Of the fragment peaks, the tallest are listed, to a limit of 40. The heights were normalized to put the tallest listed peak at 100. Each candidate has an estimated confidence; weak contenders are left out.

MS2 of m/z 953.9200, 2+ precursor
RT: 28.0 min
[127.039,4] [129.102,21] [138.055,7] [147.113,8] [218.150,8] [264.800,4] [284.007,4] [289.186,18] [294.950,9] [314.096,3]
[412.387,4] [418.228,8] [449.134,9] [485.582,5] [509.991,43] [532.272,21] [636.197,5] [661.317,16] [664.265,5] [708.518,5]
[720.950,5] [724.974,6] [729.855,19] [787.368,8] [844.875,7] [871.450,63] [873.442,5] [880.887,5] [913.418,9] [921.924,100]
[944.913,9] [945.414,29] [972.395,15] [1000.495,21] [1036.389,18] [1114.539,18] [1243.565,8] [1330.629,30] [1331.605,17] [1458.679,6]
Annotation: 147.11 y1 +K | 218.15 y2 +A | 289.19 y3 +A | 418.23 y4 +E | 532.27 y5 +N | 661.32 y6 +E | 871.45 y8 +PI | 1000.50 y9 +E | 1114.54 y10 +N | 1243.57 y11 +E | 1330.63 y12 +S | 729.86 y13++ +K | 787.37 y14++ +D | 844.88 y15++ +D | 449.13 b4 | 664.27 b6 +KS | 1036.39 b9 +ENE | 129.10 y1-H2O | 972.40 b9-CH4SO | 921.92 prec-CH4SO++ | 944.91 prec-H2O++ | 945.41 prec-NH3++
Call: AM(+15.99)DDKSENEPIENEAAK (0.99)
Formula: C76H123N21O34S; Theoretical neutral mass: 1905.8262 Da; Protein's organism: Homo sapiens; Neutral mass: 1905.825 Da

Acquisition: The sample is from Homo sapiens. Fragmentation by HCD.